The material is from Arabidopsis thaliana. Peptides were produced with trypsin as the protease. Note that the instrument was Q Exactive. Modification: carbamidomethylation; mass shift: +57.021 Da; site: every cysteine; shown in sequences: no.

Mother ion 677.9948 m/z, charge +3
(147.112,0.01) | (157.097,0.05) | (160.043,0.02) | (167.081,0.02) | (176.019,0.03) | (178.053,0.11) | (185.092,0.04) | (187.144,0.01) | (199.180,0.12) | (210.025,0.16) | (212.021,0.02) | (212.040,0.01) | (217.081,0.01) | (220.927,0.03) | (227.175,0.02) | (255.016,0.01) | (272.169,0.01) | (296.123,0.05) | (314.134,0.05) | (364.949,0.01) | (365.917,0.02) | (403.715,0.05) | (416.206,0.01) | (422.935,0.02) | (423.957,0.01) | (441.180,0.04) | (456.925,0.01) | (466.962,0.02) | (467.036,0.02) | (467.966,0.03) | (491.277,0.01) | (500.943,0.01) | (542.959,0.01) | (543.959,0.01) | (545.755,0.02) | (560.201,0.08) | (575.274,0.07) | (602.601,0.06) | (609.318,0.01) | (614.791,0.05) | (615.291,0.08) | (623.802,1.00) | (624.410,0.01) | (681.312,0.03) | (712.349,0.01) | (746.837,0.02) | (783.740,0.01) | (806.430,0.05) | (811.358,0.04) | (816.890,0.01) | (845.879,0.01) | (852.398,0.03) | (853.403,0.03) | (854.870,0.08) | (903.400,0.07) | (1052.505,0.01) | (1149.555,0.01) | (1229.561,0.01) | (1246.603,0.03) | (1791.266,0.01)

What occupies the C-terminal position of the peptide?
R, that is, arginine.

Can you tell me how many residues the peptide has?
18 residues long.

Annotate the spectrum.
{"157.097": "int. PS-CO", "167.081": "int. PS-H2O", "185.092": "int. PS", "199.180": "a2", "217.081": "int. SE", "227.175": "b2", "272.169": "y2", "296.123": "int. PSE-H2O", "314.134": "int. PSE", "403.715": "y7(2+)", "441.180": "int. MDPP", "560.201": "int. PSEMD", "575.274": "y10(2+)", "602.601": "y16(3+)", "614.791": "y11-H2O(2+)", "615.291": "y11-NH3(2+)", "623.802": "y11(2+)", "681.312": "y12(2+)", "746.837": "y13(2+)", "806.430": "y7", "811.358": "y14(2+)", "845.879": "y15-H2O(2+)", "854.870": "y15(2+)", "903.400": "y16(2+)", "1052.505": "y9", "1149.555": "y10", "1229.561": "y11-NH3", "1246.603": "y11"}

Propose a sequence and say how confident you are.
- IIPSEMDPPMDYAGSRPR | 0.99